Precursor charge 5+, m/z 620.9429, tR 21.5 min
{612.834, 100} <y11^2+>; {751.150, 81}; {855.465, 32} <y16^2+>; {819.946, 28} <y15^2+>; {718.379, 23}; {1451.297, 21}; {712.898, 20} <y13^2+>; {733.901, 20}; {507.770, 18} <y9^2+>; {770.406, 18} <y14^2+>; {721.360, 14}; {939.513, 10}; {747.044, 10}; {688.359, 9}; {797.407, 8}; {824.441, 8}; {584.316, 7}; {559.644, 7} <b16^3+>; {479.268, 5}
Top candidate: VAVGSRVVHTEQKAVDSLPLPRPSSSEVR, probability 60%
Observed mass: 3099.678 Da

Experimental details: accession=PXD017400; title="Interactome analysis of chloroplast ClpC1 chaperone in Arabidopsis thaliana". The sample was obtained from Arabidopsis thaliana. Recorded for this sample: material: rosette leaf, StrepTactin affinity eluate. The peptides come from proteins digested with trypsin. These spectra were measured on Q Exactive.